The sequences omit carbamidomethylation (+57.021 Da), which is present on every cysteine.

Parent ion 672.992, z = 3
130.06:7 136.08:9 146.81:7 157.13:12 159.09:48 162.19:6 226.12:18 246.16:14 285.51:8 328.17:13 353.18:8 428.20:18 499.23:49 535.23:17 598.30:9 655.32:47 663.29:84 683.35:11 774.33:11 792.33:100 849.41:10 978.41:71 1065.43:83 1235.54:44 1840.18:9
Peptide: LAPGAMAAVGLSWEQCEAR
Confidence: probable
Modifications: only the fixed ones
Calculated monoisotopic mass: 2015.9557 Da
Share of listed intensity explained: 79%
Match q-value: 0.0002
Species: Trichoplusia ni
Stretches of unproven order: L1-A8, G10-L11, C16-E17, A18-R19
Ions assigned: 246.16 = y2, 535.23 = y4, 663.29 = y5, 792.33 = y6, 978.41 = y7, 1065.43 = y8, 1235.54 = y10, 683.35 = b8, 774.33 = y6-H2O, 157.13 = a2, 226.12 = internal-APG, 499.23 = internal-PGAMAA, 159.09 = immonium W

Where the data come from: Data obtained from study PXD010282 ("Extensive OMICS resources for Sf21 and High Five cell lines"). Species listed for the study: Spodoptera frugiperda and Trichoplusia ni. Sample conditions: strain: High Five; material: cells; extract: tryptic peptides, high pH reversed-phase prefractionated; method: MaxQuant Andromeda peak list, HCD FTMS. Enzymatic digestion was performed using trypsin. Processing: isotope clusters collapsed and converted to charge 1; other peaks left as measured.